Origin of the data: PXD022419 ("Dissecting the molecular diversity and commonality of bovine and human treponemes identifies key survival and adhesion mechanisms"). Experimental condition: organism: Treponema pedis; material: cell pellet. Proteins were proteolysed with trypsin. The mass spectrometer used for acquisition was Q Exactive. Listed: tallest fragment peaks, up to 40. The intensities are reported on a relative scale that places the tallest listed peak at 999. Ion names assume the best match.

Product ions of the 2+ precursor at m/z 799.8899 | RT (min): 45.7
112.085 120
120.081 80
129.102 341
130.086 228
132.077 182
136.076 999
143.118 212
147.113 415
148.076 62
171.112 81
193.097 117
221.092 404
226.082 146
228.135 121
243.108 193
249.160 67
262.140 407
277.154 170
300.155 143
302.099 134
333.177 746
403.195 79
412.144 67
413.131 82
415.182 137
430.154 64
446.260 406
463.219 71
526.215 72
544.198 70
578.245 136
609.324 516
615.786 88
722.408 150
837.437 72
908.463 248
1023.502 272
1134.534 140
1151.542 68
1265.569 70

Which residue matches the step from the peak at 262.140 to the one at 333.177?
It works out to 71.037, which fits alanine (A) (residue mass 71.037).

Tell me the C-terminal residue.
Lysine, written K.

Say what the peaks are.
129.102 -> y1-H2O+, 130.086 -> y1-NH3+, 136.076 -> immonium Y, 143.118 -> GI-CO internal, 147.113 -> y1+, 171.112 -> GI internal, 193.097 -> a2+, 221.092 -> b2+, 228.135 -> IN internal, 243.108 -> NQ internal, 249.160 -> IY-CO internal, 262.140 -> y2+, 277.154 -> IY internal, 300.155 -> ADI internal, 302.099 -> DAD internal, 333.177 -> y3+, 415.182 -> DADI internal, 430.154 -> QDAD internal, 446.260 -> y4+, 463.219 -> ADIY internal, 609.324 -> y5+, 722.408 -> y6+, 837.437 -> y7+, 1023.502 -> y9+, 1134.534 -> y10-NH3+

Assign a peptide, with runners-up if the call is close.
YGINQDADIYIADK (prob. 99%)